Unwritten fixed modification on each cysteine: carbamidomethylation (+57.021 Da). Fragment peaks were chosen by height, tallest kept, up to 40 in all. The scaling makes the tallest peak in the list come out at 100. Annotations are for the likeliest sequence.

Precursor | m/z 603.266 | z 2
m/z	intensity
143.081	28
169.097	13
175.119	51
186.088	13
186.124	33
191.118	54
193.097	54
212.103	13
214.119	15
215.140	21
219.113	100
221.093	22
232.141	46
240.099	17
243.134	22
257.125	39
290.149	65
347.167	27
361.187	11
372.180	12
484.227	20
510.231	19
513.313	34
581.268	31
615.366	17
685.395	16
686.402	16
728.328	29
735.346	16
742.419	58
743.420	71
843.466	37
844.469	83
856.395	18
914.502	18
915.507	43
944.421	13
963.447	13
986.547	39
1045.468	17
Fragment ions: y(1)+ 175.119, y(2)+ 232.141, y(3)+ 347.167, y(4)+ 510.231, y(5)+ 581.268, y(7)+ 856.395, b(2)+ 221.093, a(2)+ 193.097
Candidates, best first:
- GYEQFAYDGR, high
Modified residues: none
Molecular formula: C54H72N14O18
Backbone bonds with an ion: 7 of 9
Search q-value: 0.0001
Measured neutral mass: 1204.517 Da
Residues the ladder does not order: G1-Y2, Q4-F5
Looks chimeric with: FAAATGATPIAGR (2+, m/z 602.33): b(2)+ 219.113, b(3)+ 290.149, b(4)+ 361.187, y(5)+ 513.313, y(7)+ 685.395, y(8)+ 742.419, y(9)+ 843.466, y(10)+ 914.502

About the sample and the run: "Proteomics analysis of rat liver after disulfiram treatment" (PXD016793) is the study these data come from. The biological source of the sample is Rattus norvegicus. The proteins underwent trypsin digestion. Fragmentation by HCD; spectra measured on Q Exactive.